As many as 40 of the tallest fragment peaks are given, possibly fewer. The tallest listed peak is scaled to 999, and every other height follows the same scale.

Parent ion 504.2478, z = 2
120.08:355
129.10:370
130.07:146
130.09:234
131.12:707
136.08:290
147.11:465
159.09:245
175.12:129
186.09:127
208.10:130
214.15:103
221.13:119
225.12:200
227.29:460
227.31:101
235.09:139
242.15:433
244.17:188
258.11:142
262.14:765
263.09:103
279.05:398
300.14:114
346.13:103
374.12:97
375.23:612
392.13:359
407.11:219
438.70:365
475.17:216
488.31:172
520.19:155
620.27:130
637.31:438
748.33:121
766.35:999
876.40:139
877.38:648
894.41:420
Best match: IQEC[Methylthio]IIDK
ID confidence: 99%
Monoisotopic mass: 1006.4827 Da
Mass error: -1.7 ppm
Matched intensity: 69%
Backbone bonds with an ion: 7 of 7
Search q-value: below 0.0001
Precursor neutral mass: 1006.481 Da
Annotated peaks:
- 129.10: y1-H2O
- 130.09: y1-NH3
- 147.11: y1
- 214.15: a2
- 225.12: b2-NH3
- 235.09: internal-C[Methylthio]I-CO
- 242.15: b2
- 258.11: internal-QE
- 262.14: y2
- 263.09: internal-C[Methylthio]I
- 279.05: internal-EC[Methylthio]
- 374.12: internal-EC[Methylthio]I-H2O
- 375.23: y3
- 392.13: internal-EC[Methylthio]I
- 407.11: internal-QEC[Methylthio]
- 438.70: y7-H2O²⁺
- 488.31: y4
- 520.19: b4
- 637.31: y5
- 748.33: y6-H2O
- 766.35: y6
- 876.40: y7-H2O
- 877.38: y7-NH3
- 894.41: y7

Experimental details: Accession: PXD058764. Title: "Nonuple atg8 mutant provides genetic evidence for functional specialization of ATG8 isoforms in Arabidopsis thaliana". Taxon: Arabidopsis thaliana. Sample details: strain: Col-0; material: seedlings, 7-day-old; extract: streptavidin pull-down of biotinylated proteins, on-bead trypsin digest. Protein cleavage by trypsin. MS2 spectra: HCD, acquired on Orbitrap Exploris 480.